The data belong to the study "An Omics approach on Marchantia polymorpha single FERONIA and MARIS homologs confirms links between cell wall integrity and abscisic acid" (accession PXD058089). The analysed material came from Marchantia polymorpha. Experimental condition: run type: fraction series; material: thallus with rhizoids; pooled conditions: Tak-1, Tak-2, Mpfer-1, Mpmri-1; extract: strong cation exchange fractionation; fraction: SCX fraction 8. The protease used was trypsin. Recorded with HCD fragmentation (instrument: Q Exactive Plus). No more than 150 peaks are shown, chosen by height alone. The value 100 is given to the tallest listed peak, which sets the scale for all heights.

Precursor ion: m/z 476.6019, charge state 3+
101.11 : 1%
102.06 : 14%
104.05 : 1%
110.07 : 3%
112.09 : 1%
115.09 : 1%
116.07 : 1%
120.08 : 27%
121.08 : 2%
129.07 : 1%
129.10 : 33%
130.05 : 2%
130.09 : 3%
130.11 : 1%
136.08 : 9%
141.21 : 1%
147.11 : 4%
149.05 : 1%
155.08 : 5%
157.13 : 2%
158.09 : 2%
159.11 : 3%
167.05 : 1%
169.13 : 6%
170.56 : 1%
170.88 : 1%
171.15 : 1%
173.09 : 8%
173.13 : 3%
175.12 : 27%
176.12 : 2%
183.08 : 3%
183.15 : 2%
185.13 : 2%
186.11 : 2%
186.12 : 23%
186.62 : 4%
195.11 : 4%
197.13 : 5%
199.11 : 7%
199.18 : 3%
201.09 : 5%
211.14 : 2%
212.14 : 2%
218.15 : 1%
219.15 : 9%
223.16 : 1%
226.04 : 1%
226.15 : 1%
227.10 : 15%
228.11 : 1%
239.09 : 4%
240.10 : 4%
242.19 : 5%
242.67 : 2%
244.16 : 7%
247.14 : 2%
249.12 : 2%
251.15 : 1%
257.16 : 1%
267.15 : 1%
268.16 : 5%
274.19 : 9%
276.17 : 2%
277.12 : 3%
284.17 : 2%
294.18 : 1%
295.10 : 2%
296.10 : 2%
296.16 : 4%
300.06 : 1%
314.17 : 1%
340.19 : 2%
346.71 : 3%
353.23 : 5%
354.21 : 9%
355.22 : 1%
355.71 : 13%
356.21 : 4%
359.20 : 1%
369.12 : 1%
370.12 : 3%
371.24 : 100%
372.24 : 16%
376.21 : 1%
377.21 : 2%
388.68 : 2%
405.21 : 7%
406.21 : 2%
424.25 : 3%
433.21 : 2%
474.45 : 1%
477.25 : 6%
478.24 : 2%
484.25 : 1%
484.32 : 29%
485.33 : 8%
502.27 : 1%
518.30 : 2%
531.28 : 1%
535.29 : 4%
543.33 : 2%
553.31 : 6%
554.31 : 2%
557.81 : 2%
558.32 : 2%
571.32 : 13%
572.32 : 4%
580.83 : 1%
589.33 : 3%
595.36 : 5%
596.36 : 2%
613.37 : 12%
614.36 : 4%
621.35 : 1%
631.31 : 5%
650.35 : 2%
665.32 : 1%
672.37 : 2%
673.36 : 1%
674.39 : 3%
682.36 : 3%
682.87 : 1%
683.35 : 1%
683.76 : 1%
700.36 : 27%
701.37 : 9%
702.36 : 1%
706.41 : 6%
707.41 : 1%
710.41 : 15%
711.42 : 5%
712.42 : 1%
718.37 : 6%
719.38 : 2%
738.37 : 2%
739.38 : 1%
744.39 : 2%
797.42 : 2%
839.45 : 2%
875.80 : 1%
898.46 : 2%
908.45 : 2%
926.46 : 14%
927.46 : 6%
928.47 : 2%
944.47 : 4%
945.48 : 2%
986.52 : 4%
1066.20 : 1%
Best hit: EAIKFEPELPVR
Probability: 0.99
Also possible: none close
Formula: C66H106N16O19
Mass error: +1.3 ppm
Explained intensity: 69%
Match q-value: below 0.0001
Species: Marchantia polymorpha
Order not fixed by the main ion series: E1-A2
Marked peaks: y1 +R = 175.12; y2 +V = 274.19; y3 +P = 371.24; y3^2 = 186.12; y4 +L = 484.32; y4^2 = 242.67; y5 +E = 613.37; y6 +P = 710.41; y6^2 = 355.71; y7 +E = 839.45; y8 +F = 986.52; y9^2 +K = 557.81; y10^2 +I = 614.36; b2 +EA = 201.09; b3 +I = 314.17; b5 +KF = 589.33; b6 +E = 718.37; b8 +PE = 944.47; y1-NH3 = 158.09; y2-NH3 = 257.16; y3-H2O = 353.23; y3-NH3 = 354.21; y5-H2O = 595.36; y6-H2O^2 = 346.71; b2-H2O = 183.08; b3-H2O = 296.16; b4-H2O = 424.25; b5-H2O = 571.32; b6-H2O = 700.36; b7-H2O = 797.42; b8-H2O = 926.46; a1 = 102.06; a2 = 173.09; internal-AI-CO = 157.13; internal-PV-CO = 169.13; internal-AI = 185.13; internal-PV = 197.13; internal-EP-CO = 199.11; internal-EP = 227.10; internal-IK = 242.19; internal-FE-CO = 249.12; internal-KF = 276.17; internal-FE = 277.12; internal-PEL = 340.19; internal-KFE = 405.21; internal-KFEP = 502.27; Imm-K = 101.11; Imm-R-NH3 = 112.09; Imm-F = 120.08; Imm-F isotope = 121.08; y1 isotope = 176.12; y3^2 isotope = 186.62; internal-EP isotope = 228.11; y3-NH3 isotope = 355.22; y6^2 isotope = 356.21; y3 isotope = 372.24; internal-KFE isotope = 406.21; y4 isotope = 485.33; y9^2 isotope = 558.32; b5-H2O isotope = 572.32; y5-H2O isotope = 596.36; b6-H2O isotope = 701.37; b6-H2O 2nd isotope = 702.36; y6 isotope = 711.42; b6 isotope = 719.38